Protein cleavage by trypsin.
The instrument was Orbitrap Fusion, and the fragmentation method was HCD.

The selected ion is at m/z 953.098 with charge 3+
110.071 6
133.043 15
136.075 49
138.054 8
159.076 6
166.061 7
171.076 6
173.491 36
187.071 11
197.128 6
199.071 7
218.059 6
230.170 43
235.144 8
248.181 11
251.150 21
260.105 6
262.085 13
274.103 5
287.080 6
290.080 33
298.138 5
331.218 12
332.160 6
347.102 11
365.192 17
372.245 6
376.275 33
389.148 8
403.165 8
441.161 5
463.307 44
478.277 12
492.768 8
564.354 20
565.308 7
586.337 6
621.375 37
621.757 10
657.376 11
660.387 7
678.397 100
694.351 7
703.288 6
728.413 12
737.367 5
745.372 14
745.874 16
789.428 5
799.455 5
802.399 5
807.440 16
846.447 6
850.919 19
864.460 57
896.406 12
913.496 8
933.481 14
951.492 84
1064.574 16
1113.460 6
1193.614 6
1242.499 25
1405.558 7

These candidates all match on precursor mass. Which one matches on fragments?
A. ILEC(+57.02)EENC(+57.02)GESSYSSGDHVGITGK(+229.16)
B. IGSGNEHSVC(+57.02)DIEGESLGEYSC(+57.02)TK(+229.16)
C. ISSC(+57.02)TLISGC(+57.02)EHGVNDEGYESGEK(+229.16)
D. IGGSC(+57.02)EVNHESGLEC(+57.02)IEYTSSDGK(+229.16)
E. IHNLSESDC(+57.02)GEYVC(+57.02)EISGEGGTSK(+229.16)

E. For the b and y ions, the match counts are 1 for A, 1 for B, 1 for C, 1 for D and 21 for E.

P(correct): 99%
Assigned peaks: 110.071: immonium H | 133.043: immonium C(cam) | 136.075: immonium Y | 159.076: internal GT | 187.071: internal GE | 218.059: internal C(+57.02)G | 230.170: cleaved tag | 251.150: b2 | 260.105: internal VC(+57.02) | 262.085: internal C(+57.02)E-CO | 274.103: internal SGE | 290.080: internal C(+57.02)E | 347.102: internal C(+57.02)GE | 365.192: b3 | 376.275: y1 | 389.148: internal VC(+57.02)E | 403.165: internal C(+57.02)EI | 463.307: y2 | 478.277: b4 | 564.354: y3 | 565.308: b5 | 621.375: y4 | 621.757: b11++ | 660.387: y5-H2O | 678.397: y5 | 694.351: b6 | 703.288: b12++ | 789.428: y6-H2O | 807.440: y6 | 846.447: y7-H2O | 864.460: y7 | 896.406: b8 | 933.481: y8-H2O | 951.492: y8 | 1064.574: y9 | 1113.460: b10 | 1193.614: y10 | 1242.499: b11 | 1405.558: b12